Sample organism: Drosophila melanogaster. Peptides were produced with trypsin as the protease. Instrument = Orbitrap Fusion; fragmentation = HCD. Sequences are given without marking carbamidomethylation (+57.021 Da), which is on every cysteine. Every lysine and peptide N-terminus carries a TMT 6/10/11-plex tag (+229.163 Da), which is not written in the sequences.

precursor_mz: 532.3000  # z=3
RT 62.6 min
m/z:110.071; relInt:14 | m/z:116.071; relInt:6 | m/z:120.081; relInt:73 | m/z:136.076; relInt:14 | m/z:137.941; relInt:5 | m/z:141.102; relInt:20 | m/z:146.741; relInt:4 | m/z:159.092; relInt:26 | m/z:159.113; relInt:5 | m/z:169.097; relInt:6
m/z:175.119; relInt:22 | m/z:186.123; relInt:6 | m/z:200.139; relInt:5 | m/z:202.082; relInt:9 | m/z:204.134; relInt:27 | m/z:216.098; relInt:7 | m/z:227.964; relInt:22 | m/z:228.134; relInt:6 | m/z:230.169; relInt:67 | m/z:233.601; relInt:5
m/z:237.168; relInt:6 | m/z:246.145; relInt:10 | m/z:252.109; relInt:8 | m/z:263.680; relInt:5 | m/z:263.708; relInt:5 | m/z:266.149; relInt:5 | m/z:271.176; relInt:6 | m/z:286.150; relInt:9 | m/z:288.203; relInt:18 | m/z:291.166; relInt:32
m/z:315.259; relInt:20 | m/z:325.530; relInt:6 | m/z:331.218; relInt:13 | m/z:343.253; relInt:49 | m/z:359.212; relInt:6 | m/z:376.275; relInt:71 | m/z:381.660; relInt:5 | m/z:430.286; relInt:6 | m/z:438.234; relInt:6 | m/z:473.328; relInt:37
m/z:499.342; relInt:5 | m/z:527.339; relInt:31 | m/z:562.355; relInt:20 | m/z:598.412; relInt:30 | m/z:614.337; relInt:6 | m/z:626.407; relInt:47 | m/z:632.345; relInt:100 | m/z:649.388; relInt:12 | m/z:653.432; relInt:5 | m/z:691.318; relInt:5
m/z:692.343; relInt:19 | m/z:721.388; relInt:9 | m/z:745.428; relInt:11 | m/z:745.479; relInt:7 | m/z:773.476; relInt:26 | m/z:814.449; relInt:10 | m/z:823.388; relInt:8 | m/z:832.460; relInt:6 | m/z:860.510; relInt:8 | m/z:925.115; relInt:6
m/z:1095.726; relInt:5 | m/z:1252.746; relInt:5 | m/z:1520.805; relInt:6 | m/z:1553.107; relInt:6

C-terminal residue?
Residue: lysine (K).

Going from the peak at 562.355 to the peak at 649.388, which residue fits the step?
Subtraction gives 87.033, which matches the residue mass of serine (S) (87.032).

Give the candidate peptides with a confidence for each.
TVSDISNSWK - confident

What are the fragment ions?
376.28 [y1], 562.36 [y2], 649.39 [y3], 331.22 [b1], 430.29 [b2], 632.35 [b4], 745.43 [b5], 832.46 [b6], 614.34 [b4-H2O], 814.45 [b6-H2O], 159.09 [imm. W], 230.17 [tag ion]

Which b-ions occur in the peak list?
b1, b2, b4, b5 and b6.

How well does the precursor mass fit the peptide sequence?
Using the theoretical m/z of 532.2995, one obtains an error of +0.8 ppm.